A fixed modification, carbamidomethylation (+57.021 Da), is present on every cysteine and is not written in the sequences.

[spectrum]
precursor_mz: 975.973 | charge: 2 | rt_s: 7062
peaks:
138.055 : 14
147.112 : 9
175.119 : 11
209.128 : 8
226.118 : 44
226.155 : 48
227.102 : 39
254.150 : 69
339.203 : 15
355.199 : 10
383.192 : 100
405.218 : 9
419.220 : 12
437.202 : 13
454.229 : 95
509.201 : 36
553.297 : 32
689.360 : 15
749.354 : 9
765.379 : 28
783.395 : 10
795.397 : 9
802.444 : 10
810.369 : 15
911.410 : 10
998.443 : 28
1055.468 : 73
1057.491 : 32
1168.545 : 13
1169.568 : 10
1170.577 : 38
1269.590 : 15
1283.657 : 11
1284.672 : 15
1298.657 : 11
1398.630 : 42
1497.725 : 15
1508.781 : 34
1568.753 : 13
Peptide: [Delta:H(2)C(2)]-NLEAVETLGSTSTICSDK, probability 85%
Calculated mass: 1949.9252 Da | Cleavages seen: 12 of 17 | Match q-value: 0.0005 | Order not shown by the fragments: N1-L2, S12-I14, C15-D17
Marked peaks: 383.192: b3, 454.229: b4, 1055.468: y10, 254.150: b2, 226.155: a2, 1398.630: y13, 509.201: y4, 553.297: b5, 998.443: y9, 765.379: b7-H2O, 810.369: y7, 1269.590: y12, 1497.725: y14, 1568.753: y15, 437.202: b4-NH3, 1168.545: y11, 783.395: b7, 911.410: y8, 355.199: a3, 749.354: y14^2, 147.112: y1

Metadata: The origin of the sample is Mus musculus. Sample conditions: material: whole brain lysate immunoprecipitate; treatment: anti-Gαo IP, GDP; dose: 100 µM nucleotide; extract: gel plug in-gel tryptic digest. Proteolytic enzyme: trypsin. Mass spectrometer: Q Exactive Plus.